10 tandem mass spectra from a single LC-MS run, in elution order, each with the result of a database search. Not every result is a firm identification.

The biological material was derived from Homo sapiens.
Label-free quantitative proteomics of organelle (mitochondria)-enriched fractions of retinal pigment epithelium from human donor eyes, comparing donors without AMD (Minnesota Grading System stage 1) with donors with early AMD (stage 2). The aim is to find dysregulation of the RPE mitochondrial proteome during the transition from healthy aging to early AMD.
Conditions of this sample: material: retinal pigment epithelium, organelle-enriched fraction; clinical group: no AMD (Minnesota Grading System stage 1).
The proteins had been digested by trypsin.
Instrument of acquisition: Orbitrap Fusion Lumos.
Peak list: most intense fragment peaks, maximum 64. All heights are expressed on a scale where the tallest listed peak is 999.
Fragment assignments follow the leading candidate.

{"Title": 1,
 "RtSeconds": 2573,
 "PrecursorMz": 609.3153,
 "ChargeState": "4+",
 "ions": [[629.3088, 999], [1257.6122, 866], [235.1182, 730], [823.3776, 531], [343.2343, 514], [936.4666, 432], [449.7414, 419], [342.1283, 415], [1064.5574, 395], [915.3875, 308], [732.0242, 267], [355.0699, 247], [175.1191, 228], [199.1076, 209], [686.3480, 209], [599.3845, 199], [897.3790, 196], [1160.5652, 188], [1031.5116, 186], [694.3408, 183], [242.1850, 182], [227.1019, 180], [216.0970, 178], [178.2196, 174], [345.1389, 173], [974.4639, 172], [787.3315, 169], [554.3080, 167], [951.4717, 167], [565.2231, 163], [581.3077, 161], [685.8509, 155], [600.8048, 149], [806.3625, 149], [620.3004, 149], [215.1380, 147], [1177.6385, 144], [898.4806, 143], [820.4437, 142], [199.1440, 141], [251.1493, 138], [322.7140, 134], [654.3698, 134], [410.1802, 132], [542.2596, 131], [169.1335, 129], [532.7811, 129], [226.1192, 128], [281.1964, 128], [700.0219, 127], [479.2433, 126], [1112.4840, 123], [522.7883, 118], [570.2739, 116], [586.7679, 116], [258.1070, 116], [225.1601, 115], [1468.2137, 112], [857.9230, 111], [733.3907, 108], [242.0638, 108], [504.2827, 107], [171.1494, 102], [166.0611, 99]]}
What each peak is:
343.2343 → y3 +PVK
599.3845 → y5 +KQ
1031.5116 → y8 +DW[Oxidation]D
1160.5652 → y9 +E
1257.6122 → y10 +P
629.3088 → y10^2
685.8509 → y11^2 +L
857.9230 → y14^2 +SQE
242.1850 → b2 +IK
1064.5574 → b9
532.7811 → b9^2
1177.6385 → b10 +L
898.4806 → y7-H2O
449.7414 → y7-H2O^2
620.3004 → y10-H2O^2
225.1601 → b2-NH3
342.1283 → int(PED)
345.1389 → int(SQE)
479.2433 → int(PHLM)
686.3480 → y11^2 13C
Matches: {"IKPHLMSQELPEDW[Oxidation]DKQPVK": 0.40}

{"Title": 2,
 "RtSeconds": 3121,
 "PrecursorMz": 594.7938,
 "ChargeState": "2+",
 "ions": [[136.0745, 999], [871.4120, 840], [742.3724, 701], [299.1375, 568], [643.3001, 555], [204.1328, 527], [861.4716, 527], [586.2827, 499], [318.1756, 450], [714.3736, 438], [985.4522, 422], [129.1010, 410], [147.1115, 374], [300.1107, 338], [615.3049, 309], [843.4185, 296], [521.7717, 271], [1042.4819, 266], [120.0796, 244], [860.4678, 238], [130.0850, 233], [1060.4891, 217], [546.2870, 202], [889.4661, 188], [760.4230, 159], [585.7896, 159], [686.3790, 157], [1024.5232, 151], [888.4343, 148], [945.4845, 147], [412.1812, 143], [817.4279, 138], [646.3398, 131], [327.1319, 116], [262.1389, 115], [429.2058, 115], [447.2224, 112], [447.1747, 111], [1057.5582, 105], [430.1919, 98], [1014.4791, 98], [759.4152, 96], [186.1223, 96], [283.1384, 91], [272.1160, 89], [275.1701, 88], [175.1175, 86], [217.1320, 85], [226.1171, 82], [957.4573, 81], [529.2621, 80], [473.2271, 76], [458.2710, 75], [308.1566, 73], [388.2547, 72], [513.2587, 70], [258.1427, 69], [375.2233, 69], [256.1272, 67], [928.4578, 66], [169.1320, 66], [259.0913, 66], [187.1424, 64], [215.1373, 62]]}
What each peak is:
147.1115 → y1 +K
204.1328 → y2 +G
318.1756 → y3 +N
447.2224 → y4 +E
546.2870 → y5 +V
889.4661 → y8 +FPV
300.1107 → b2 +C[Pyro-carbamidomethyl]R
447.1747 → b3 +F
643.3001 → b5 +PV
742.3724 → b6 +V
871.4120 → b7 +E
985.4522 → b8 +N
1042.4819 → b9 +G
129.1010 → y1-H2O
130.0850 → y1-NH3
186.1223 → y2-H2O
429.2058 → y4-H2O
430.1919 → y4-NH3
529.2621 → y5-NH3
272.1160 → a2
615.3049 → a5
714.3736 → a6
843.4185 → a7
957.4573 → a8
1014.4791 → a9
585.7896 → precursor-H2O^2
586.2827 → precursor-NH3^2
120.0796 → immonium F
Matches: {"C[Pyro-carbamidomethyl]RFPVVENGK": 0.75}

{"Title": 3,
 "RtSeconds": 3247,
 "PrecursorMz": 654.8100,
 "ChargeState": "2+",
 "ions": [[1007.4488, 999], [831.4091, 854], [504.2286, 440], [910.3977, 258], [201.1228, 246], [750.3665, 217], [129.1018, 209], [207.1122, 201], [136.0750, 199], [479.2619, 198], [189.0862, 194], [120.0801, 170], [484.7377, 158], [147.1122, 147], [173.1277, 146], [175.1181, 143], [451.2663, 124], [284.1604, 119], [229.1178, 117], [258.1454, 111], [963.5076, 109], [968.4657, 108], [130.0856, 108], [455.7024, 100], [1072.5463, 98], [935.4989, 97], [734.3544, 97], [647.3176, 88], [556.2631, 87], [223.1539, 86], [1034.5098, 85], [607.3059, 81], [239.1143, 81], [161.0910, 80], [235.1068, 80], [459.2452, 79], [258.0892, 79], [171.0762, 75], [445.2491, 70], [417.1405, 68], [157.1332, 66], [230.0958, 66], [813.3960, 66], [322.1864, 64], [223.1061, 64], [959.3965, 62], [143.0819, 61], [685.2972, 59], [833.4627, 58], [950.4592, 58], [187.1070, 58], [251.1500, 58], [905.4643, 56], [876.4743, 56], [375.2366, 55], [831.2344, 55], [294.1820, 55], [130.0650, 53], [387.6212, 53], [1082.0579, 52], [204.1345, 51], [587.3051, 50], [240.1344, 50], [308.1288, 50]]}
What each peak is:
175.1181 → y1 +R
322.1864 → y2 +F
459.2452 → y3 +H
587.3051 → y4 +Q
750.3665 → y5 +Y
910.3977 → y6 +C[Carbamidomethyl]
455.7024 → y6^2
1007.4488 → y7 +P
504.2286 → y7^2
189.0862 → b2 +TS
171.0762 → b2-H2O
284.1604 → b3-H2O
161.0910 → a2
120.0801 → immonium F
136.0750 → immonium Y
Matches: {"TSLPC[Carbamidomethyl]YQHFR": 0.99}
Bonds covered: 8 of 9; Residues the ladder does not order: T1-S2

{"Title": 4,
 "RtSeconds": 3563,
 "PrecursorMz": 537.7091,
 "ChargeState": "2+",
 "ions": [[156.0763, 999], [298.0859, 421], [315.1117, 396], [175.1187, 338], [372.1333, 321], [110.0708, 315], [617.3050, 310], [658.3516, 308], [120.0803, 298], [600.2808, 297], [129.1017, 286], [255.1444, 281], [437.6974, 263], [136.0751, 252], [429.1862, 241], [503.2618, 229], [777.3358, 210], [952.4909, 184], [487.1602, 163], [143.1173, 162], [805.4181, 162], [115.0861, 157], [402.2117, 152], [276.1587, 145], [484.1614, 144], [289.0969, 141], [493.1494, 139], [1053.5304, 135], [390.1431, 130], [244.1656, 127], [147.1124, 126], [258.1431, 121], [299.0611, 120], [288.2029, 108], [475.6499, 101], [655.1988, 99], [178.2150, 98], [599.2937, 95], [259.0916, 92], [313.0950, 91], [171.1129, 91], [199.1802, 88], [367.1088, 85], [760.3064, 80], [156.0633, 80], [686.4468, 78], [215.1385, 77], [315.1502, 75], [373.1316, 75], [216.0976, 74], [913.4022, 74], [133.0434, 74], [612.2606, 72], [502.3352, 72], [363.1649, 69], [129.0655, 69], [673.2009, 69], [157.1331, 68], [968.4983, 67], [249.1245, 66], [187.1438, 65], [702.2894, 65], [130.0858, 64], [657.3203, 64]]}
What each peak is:
156.0763 → y1 +H
255.1444 → y2 +V
402.2117 → y3 +F
503.2618 → y4 +T
617.3050 → y5 +N
777.3358 → y6 +C[Carbamidomethyl]
437.6974 → y7^2 +P
298.0859 → b3 +C[Pyro-carbamidomethyl]GP
673.2009 → b6 +C[Carbamidomethyl]NT
599.2937 → y5-H2O
600.2808 → y5-NH3
760.3064 → y6-NH3
429.1862 → y7-NH3^2
913.4022 → y8-H2O
655.1988 → b6-H2O
216.0976 → int(NT)
249.1245 → int(TF)
315.1117 → int(GPC[Carbamidomethyl])
363.1649 → int(NTF)
372.1333 → int(PC[Carbamidomethyl]N)
110.0708 → immonium H
120.0803 → immonium F
133.0434 → immonium C(cam)
Matches: {"C[Pyro-carbamidomethyl]GPC[Carbamidomethyl]NTFVH": 0.75}

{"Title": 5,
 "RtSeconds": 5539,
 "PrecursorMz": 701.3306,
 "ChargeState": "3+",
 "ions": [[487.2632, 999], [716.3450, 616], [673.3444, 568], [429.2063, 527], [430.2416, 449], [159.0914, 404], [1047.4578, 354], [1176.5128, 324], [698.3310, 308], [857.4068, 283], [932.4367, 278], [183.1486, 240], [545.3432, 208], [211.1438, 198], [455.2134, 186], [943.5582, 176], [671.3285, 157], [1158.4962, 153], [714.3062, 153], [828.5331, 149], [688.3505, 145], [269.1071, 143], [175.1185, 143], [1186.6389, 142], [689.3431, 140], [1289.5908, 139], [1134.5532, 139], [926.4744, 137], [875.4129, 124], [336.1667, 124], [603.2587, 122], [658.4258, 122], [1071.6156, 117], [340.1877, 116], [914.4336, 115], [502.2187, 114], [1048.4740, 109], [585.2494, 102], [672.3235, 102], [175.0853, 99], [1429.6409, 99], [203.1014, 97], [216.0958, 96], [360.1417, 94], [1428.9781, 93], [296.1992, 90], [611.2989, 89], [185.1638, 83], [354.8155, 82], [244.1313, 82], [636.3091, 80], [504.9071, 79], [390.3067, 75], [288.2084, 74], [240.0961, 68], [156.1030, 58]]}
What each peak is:
175.1185 → y1 +R
430.2416 → y4 +PGT
487.2632 → y5 +G
673.3444 → y6 +W
875.4129 → y7 +W[Oxidation]
932.4367 → y8 +G
1047.4578 → y9 +D
1176.5128 → y10 +E
1289.5908 → y11 +L
244.1313 → b2 +DK
502.2187 → b4 +EE
603.2587 → b5 +T
716.3450 → b6 +L
926.4744 → b8 +PL
1429.6409 → b12
857.4068 → y7-H2O
429.2063 → y7-H2O^2
914.4336 → y8-H2O
1158.4962 → y10-H2O
585.2494 → b5-H2O
698.3310 → b6-H2O
688.3505 → a6
183.1486 → int(LP-CO)
211.1438 → int(LP)
340.1877 → int(PLE)
360.1417 → int(EET)
455.2134 → int(PLED)
714.3062 → int(PLEDGW[Oxidation])
159.0914 → immonium W
Matches: {"DKEETLPLEDGW[Oxidation]WGPGTR": 0.70}

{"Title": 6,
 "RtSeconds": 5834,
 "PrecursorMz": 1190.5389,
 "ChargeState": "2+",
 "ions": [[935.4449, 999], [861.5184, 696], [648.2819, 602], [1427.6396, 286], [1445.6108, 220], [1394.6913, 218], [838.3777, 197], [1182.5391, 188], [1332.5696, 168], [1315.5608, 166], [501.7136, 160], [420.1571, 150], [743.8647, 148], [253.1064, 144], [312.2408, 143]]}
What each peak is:
838.3777 → y7
935.4449 → y8 +P
1394.6913 → y13
420.1571 → b3 +C[Pyro-carbamidomethyl]YI
1332.5696 → b12
1445.6108 → b13 +I
1427.6396 → b13-H2O
Matches: {"C[Pyro-carbamidomethyl]YINSDLHSSATIPFQEEGTK": 0.40}

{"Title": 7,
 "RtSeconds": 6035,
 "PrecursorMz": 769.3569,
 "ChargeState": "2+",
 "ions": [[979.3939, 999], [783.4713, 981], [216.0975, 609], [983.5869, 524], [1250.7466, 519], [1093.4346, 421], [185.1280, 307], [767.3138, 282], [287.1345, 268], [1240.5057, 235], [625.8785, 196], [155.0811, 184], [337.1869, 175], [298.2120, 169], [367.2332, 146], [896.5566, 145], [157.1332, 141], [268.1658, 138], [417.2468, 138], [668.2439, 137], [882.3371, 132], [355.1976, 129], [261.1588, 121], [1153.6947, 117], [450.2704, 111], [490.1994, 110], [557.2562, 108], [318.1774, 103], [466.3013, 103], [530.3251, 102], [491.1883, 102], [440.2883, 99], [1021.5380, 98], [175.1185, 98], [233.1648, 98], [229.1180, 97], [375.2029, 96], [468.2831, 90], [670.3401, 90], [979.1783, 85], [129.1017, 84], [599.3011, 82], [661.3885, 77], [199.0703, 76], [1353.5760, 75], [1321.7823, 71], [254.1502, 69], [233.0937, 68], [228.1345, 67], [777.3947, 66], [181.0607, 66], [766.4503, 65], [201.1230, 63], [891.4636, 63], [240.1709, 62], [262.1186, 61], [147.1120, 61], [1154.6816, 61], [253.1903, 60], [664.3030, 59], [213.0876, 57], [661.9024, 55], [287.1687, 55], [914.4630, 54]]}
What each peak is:
175.1185 → y1 +R
668.2439 → y4 +C[Carbamidomethyl]W[Dioxidation]D
767.3138 → y5 +V
882.3371 → y6 +D
979.3939 → y7 +P
490.1994 → y7^2
1093.4346 → y8 +N
1240.5057 → y9 +F
1353.5760 → y10 +L
185.1280 → b2 +LA
298.2120 → b3 +L
491.1883 → y3-NH3
157.1332 → a2
375.2029 → int(LFN)
Matches: {"LALFNPDVC[Carbamidomethyl]W[Dioxidation]DR": 0.90}
Bonds covered: 8 of 11; Residues the ladder does not order: L1-A2, C9-D11

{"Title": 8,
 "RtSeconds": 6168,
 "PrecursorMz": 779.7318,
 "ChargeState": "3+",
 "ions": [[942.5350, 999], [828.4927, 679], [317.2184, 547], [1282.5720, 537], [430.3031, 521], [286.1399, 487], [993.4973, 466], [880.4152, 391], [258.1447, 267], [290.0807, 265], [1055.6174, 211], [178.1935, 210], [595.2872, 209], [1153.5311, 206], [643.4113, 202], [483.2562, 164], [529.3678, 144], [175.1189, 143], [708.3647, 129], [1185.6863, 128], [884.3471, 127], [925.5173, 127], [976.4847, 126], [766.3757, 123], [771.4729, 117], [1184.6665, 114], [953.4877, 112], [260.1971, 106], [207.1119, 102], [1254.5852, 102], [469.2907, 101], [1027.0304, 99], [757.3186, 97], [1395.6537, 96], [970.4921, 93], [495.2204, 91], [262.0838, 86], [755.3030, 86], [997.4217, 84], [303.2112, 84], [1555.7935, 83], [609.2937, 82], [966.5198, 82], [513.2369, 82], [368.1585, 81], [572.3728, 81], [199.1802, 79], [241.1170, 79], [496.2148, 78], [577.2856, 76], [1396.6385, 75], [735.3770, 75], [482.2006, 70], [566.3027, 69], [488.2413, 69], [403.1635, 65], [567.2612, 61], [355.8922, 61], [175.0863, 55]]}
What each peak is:
260.1971 → y2 +LK
317.2184 → y3 +G
430.3031 → y4 +I
529.3678 → y5 +V
643.4113 → y6 +N
771.4729 → y7 +Q
828.4927 → y8 +G
942.5350 → y9 +N
1055.6174 → y10 +I
1184.6665 → y11 +E
286.1399 → b3 +N[Deamidated]GL
766.3757 → b7
880.4152 → b8 +N
993.4973 → b9 +I
1153.5311 → b10 +C[Carbamidomethyl]
1282.5720 → b11 +E
1395.6537 → b12 +I
925.5173 → y9-NH3
258.1447 → a3
1254.5852 → a11
262.0838 → int(C[Carbamidomethyl]E-CO)
290.0807 → int(C[Carbamidomethyl]E)
368.1585 → int(TEH)
403.1635 → int(IC[Carbamidomethyl]E)
482.2006 → int(TEHN)
Matches: {"N[Deamidated]GLLTEHNIC[Carbamidomethyl]EINGQNVIGLK": 0.99}
Bonds covered: 14 of 20; Residues the ladder does not order: N1-L3, L4-H7, L20-K21

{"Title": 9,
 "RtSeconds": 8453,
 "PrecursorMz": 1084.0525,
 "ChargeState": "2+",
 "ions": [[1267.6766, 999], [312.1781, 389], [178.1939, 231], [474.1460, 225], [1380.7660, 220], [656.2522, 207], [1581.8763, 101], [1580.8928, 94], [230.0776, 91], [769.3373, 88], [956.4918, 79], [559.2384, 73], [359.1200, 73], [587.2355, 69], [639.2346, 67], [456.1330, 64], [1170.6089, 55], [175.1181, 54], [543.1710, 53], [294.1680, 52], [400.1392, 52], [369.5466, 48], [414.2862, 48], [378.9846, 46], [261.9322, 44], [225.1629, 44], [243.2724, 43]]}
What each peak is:
175.1181 → y1 +R
312.1781 → y2 +H
1170.6089 → y10
1267.6766 → y11 +P
1380.7660 → y12 +I
1580.8928 → y14 +SI
230.0776 → b2 +N[Deamidated]N
359.1200 → b3 +E
474.1460 → b4 +D
587.2355 → b5 +I
294.1680 → y2-H2O
456.1330 → b4-H2O
656.2522 → b6-H2O
769.3373 → b7-H2O
559.2384 → a5
Matches: {"N[Deamidated]NEDISIIPPLFTVSVDHR": 0.60, "NN[Deamidated]EDISIIPPLFTVSVDHR": 0.40}
Too few site-determining ions to place the modification firmly.

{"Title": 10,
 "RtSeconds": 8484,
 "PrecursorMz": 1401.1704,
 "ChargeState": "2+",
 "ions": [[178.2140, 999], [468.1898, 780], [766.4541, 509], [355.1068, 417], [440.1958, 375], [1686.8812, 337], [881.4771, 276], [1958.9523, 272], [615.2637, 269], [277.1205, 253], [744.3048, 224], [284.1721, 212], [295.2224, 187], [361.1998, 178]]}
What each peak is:
284.1721 → y2 +HK
766.4541 → y7
881.4771 → y8 +D
1958.9523 → y17
355.1068 → b4
468.1898 → b5 +L
615.2637 → b6 +F
744.3048 → b7 +E
440.1958 → a5
Matches: {"C[Pyro-carbamidomethyl]GPGLFEVGSEPFYHLFDGQALLHK": 0.35}